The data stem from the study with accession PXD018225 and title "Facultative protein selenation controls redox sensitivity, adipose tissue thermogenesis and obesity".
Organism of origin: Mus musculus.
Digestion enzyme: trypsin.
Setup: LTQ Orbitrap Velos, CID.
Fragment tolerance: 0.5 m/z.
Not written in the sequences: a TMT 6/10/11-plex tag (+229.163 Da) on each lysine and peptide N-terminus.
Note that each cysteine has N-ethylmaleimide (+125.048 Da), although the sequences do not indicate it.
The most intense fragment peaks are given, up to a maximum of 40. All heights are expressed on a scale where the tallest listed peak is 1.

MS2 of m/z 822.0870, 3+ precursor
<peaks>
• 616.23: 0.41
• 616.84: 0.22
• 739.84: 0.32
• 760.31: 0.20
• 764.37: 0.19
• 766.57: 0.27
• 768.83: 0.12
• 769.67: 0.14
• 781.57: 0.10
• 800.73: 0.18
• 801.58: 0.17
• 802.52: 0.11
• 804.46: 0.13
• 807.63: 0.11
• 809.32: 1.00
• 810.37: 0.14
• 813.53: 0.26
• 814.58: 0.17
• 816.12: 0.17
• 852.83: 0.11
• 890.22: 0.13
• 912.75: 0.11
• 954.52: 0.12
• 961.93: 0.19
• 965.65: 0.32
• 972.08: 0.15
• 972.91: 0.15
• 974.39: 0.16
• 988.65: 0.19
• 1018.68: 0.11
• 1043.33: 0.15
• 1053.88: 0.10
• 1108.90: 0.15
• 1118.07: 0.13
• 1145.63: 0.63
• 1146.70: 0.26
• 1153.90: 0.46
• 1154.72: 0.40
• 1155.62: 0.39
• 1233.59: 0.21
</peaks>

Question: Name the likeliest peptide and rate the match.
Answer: QAIVYEGQDKNPEMCR
Match probability: 99%

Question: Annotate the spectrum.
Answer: y5 at 760.31; y7++ at 616.23; y10++ at 766.57; y12++ at 912.75; y13++ at 961.93; y14++ at 1018.68; y15++ at 1053.88; b5 at 804.46; b9 at 1233.59; b11++ at 852.83; b15++ at 1145.63; p-H2O+++ at 816.12

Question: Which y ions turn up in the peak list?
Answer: y5, y7, y10, y12, y13, y14 and y15.

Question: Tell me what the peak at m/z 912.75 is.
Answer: At m/z 912.75: y12++, corresponding to the last 12 residues (YEGQDKNPEMCR), charge 2+.

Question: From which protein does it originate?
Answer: Transcription factor COE3 (Ebf3, O08791), residues 137 to 152; number of other genes with the same peptide: 2.

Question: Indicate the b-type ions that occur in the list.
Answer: b5, b9, b11 and b15.